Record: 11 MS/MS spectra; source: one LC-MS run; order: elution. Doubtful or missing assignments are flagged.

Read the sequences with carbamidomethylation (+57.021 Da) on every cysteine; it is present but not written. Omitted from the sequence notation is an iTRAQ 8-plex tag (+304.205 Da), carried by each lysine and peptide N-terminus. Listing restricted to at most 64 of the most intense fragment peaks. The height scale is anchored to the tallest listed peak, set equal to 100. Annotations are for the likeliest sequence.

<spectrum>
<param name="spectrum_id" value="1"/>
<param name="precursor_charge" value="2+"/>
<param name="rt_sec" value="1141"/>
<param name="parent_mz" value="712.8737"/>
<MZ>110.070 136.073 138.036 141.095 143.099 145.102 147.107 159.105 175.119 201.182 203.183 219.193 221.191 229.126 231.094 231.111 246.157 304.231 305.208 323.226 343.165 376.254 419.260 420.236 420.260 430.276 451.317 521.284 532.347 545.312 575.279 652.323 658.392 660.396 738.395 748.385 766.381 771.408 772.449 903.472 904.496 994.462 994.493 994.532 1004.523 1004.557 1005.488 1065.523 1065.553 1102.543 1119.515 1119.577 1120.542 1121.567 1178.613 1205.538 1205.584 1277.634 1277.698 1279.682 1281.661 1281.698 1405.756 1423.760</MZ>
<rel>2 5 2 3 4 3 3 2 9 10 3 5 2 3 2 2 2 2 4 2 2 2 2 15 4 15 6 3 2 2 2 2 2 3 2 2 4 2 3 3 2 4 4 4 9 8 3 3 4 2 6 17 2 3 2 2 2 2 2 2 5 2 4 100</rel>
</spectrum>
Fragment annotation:
175.119  y1
229.126  y2-NH3
246.157  y2
343.165  int NIN(+0.98)
420.236  b1
430.276  y4
521.284  b2
545.312  y5
652.323  b3
658.392  y6
766.381  b4
903.472  y8
994.493  b6
1004.523  y9
1065.523  b7
1178.613  b8
1423.760  precursor
Sequence: DTMNIN(+0.98)ALAR selected as M+1 (90%)

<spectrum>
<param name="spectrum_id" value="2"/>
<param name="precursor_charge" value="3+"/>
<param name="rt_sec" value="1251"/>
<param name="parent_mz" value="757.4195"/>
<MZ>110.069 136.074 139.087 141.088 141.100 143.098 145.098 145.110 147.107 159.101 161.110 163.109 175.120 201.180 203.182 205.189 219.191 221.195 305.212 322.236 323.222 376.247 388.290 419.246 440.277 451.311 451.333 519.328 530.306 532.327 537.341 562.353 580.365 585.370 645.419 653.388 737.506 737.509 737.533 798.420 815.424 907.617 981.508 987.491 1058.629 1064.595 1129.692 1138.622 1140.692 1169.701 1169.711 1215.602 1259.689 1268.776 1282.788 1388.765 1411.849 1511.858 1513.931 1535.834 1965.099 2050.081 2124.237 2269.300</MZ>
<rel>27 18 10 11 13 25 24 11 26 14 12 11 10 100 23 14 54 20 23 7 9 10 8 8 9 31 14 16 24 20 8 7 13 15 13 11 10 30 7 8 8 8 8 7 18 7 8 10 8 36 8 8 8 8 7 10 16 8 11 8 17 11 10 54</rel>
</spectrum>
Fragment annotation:
136.074  imm. Y
305.212  whole tag
451.311  y1
519.328  b4-NH3^2
562.353  y2-H2O
580.365  y2
585.370  b5^2
737.509  b1
907.617  b3
987.491  y5
1169.711  b5
1215.602  y7
1282.788  b6
1411.849  b7
Sequence: KIGFDLEYDEK selected as M+1 (99%)

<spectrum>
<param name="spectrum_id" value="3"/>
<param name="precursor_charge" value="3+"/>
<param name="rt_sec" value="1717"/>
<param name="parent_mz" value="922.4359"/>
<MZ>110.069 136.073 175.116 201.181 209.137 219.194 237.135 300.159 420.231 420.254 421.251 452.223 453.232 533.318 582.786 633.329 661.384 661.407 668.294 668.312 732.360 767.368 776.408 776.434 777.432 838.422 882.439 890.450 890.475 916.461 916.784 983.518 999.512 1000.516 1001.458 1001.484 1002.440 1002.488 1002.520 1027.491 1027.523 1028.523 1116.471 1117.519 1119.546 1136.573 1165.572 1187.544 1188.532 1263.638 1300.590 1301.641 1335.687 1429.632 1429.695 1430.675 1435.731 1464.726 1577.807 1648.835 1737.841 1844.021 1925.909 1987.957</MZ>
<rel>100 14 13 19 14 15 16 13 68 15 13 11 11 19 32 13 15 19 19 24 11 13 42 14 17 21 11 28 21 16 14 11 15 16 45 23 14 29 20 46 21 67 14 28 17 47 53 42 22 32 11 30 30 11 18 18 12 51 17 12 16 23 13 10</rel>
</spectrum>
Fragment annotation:
110.069  imm. H
136.073  imm. Y
175.116  y1
420.231  b1
533.318  b2
582.786  b7^2
661.384  b3
732.360  b10^2
776.408  b4
890.450  b5
999.512  a6
1000.516  a6 13C
1002.440  y8
1027.523  b6
1028.523  b6 13C
1188.532  y10
1263.638  b8
1737.841  y15
1925.909  b14
Sequence: DLQN(+0.98)NHHVAEIADYAVSEYDR selected as M+1 (85%)

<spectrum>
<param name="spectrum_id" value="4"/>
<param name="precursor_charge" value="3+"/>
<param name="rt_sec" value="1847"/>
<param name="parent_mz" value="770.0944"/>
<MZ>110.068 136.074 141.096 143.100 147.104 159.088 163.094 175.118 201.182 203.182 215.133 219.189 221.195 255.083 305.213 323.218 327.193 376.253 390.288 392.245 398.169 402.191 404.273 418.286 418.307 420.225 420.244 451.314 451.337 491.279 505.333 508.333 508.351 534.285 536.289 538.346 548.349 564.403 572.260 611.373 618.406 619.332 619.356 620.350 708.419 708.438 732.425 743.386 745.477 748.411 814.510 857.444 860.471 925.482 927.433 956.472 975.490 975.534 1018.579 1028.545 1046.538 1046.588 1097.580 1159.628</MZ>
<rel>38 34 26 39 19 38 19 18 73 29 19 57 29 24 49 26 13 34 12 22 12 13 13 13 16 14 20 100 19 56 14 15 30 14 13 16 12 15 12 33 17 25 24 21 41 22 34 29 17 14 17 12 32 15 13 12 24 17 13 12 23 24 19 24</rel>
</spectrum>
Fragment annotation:
305.213  whole tag
376.253  b1
451.314  y1
491.279  b2
508.333  y2
619.332  b3
620.350  y3-NH3
708.419  y4
732.425  b4
860.471  b5
975.490  b6
1018.579  y7-H2O
1028.545  b7-H2O
1046.538  b7
1159.628  b8
Sequence: ADQIQN(+0.98)AILNTIAEGK (98%)

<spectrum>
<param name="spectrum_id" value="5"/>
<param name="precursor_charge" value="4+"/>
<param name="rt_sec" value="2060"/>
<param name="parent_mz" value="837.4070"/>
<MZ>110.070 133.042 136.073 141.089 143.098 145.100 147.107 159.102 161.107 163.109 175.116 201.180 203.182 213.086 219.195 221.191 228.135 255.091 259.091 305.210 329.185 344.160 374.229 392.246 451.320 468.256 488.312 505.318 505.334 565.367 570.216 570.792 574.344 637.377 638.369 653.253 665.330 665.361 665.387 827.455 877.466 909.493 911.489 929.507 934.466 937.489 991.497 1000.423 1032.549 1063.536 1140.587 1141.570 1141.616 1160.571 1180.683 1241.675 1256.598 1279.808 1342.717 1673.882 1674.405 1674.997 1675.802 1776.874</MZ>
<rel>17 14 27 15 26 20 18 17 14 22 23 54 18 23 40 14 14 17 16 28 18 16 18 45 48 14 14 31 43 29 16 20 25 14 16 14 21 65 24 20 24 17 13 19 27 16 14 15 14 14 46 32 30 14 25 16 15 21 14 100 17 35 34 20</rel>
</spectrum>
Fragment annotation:
133.042  imm. C(cam)
329.185  int LTN
392.246  b1
451.320  y1
505.334  b2
565.367  y2
570.792  y7^2
637.377  a3
665.361  b3
827.455  y4
911.489  y5-NH3
934.466  b6
991.497  b7
1140.587  y7
1776.874  b15
Sequence: SICPN(+0.98)GGAGN(+0.98)TLTNLDLTTPDTFDNK (35%); or SICPN(+0.98)GGAGNTLTN(+0.98)LDLTTPDTFDNK (25%); or SICPN(+0.98)GGAGNTLTNLDLTTPDTFDNK selected as M+1 (25%)

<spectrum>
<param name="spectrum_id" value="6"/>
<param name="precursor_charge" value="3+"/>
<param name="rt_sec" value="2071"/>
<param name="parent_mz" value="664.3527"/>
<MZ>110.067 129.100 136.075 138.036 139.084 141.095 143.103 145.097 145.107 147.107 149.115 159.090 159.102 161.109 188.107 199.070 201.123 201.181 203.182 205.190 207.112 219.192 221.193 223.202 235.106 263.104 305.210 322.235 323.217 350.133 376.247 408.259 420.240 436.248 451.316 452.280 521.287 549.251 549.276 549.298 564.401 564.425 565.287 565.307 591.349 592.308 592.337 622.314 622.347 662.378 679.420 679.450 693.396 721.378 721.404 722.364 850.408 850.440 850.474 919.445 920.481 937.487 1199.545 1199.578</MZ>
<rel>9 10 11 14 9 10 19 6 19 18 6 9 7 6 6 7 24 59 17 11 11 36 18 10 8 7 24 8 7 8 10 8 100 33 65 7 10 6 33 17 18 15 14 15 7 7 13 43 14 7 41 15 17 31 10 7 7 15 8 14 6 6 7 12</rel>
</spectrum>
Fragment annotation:
305.210  whole tag
350.133  int SFD
408.259  a1
436.248  b1
451.316  y1
564.401  y2
565.287  b2
622.314  b3
679.420  y3
721.378  b4
850.440  b5
919.445  b6-H2O
1199.545  b8
Sequence: MEGVESFDIN(+0.98)LK (90%); or MEGVESFDINLK selected as M+1 (5%)
The extra dalton could be deamidation or an isotope peak.

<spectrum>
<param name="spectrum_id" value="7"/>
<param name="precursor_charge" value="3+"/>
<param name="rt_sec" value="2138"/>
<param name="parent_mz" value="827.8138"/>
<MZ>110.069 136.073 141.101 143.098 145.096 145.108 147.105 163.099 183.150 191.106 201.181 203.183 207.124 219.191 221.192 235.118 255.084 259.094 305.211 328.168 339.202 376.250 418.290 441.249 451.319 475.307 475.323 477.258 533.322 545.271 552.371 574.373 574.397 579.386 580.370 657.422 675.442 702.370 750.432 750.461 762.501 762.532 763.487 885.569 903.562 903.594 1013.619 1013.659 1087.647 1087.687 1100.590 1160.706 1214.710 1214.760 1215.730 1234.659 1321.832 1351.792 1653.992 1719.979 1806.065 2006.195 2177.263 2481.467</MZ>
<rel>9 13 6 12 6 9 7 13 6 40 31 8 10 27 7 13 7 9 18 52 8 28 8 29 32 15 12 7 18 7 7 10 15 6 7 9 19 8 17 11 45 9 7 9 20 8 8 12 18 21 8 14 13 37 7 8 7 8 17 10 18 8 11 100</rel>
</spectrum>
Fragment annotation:
110.069  imm. H
305.211  whole tag
339.202  int PLQ
376.250  b1
451.319  y1
475.323  b2
552.371  y2
574.397  b3
657.422  b4-H2O
675.442  b4
762.501  y4
885.569  b6
1013.619  b7
1087.647  y7
1160.706  b8
1719.979  b13
2481.467  precursor
Sequence: AVVTPLQFPHPLDPLTK (99%)

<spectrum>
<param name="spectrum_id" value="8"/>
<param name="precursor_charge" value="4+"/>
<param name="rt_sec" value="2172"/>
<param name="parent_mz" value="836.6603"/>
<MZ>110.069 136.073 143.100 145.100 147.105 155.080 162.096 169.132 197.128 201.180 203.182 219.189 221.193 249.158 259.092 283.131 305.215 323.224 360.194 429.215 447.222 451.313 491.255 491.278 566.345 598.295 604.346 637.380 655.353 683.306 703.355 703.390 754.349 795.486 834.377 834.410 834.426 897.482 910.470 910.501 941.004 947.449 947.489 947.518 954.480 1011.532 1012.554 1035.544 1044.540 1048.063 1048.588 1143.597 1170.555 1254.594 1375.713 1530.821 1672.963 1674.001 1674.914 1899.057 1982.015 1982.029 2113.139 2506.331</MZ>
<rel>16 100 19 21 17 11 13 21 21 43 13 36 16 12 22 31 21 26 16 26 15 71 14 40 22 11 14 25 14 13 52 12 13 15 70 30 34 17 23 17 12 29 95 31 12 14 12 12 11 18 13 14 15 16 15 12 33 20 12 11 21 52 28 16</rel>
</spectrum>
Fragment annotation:
136.073  imm. Y
360.194  int PVY
447.222  y6-NH3^2
451.313  y1
491.278  b2
566.345  y2
637.380  y3
703.355  b4
834.410  b5
910.470  y6
947.489  b6
1011.532  y7
1044.540  b7
1143.597  b8
1254.594  y9
1375.713  b10-H2O
Sequence: GEPDMIPVYSVGPMVNVDQTN(+0.98)GTAN(+0.98)K (85%)

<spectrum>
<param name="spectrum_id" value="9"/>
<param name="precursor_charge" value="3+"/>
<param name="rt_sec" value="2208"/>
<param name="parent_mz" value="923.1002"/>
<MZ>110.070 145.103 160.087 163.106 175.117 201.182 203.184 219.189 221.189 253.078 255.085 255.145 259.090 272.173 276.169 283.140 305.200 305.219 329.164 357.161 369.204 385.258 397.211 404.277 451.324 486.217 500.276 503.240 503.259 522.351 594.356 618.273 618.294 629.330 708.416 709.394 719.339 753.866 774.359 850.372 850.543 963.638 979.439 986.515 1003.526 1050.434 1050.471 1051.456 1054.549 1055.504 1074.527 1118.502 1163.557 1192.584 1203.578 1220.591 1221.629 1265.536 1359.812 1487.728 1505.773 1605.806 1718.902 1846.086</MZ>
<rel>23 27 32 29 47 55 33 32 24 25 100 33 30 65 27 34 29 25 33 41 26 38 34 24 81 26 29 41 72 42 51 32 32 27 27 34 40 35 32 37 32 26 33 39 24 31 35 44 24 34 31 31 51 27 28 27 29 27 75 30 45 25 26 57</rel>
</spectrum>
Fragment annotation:
175.117  y1
255.145  y2-NH3
272.173  y2
283.140  int PGQ
385.258  y3
500.276  y4
594.356  b3
629.330  y5
709.394  b4
774.359  y14^2
1055.504  b7-H2O
1118.502  y10
1203.578  b8-NH3
1220.591  b8
Sequence: FAAN(+0.98)YNSFPGQFDSATDEDIPR (80%); or FAANYN(+0.98)SFPGQFDSATDEDIPR (10%)
The peaks do not settle the modification site.

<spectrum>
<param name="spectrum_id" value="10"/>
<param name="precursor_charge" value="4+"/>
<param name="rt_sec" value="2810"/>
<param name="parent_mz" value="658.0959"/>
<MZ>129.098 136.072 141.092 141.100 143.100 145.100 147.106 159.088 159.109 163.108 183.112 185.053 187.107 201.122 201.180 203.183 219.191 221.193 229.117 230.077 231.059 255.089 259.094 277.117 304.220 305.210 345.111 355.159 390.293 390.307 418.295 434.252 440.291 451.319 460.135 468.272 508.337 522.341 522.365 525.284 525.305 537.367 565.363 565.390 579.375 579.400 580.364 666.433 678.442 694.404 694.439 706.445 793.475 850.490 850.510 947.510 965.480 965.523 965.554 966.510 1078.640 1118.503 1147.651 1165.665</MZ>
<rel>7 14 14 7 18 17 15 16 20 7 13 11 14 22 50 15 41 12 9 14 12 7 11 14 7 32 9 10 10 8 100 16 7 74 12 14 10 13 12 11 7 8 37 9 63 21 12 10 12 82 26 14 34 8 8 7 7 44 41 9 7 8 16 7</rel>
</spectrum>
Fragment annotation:
183.112  int IS-H2O
187.107  int SV
201.122  int IS
229.117  int EV
230.077  int DN
231.059  int DD
277.117  int FE
305.210  whole tag
418.295  b1
451.319  y1
537.367  a2
565.363  b2
579.375  y3
678.442  y4
694.404  b3
793.475  b4
850.490  b5
947.510  b6-H2O
965.523  b6
Sequence: IFEVGDISVLDDNNDVGAK selected as M+1 (50%); or IFEVGDISVLDDNN(+0.98)DVGAK (20%); or IFEVGDISVLDDN(+0.98)NDVGAK (15%)

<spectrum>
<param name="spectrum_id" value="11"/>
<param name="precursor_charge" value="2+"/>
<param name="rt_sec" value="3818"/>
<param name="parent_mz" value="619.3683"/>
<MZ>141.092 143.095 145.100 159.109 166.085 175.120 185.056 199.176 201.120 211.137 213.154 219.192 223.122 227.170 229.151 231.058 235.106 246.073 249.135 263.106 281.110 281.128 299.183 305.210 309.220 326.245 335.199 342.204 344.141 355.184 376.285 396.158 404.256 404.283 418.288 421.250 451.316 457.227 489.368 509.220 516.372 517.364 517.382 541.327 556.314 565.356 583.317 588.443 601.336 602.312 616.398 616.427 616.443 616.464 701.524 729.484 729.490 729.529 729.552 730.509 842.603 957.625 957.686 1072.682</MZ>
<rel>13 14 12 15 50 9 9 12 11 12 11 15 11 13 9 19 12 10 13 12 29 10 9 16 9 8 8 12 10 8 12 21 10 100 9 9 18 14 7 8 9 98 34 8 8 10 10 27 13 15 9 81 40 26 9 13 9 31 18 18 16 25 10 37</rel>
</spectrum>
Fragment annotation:
166.085  y1
263.106  y2-H2O
281.110  y2
305.210  whole tag
326.245  int LVL
344.141  int LDD
376.285  a1
404.283  b1
457.227  int LLDD
489.368  a2
509.220  y4
517.364  b2
588.443  a3
616.427  b3
701.524  a4
729.529  b4
842.603  b5
957.625  b6
Sequence: VLVLLDDF (99%)

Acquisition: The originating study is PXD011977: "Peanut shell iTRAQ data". This sample is of Arachis hypogaea origin. Experimental condition: run type: fraction series; material: shell; extract: high-pH reversed-phase peptide fraction; itraq channels: mixed treatment conditions. The digest was prepared with trypsin. The peptides were measured on TripleTOF 5600.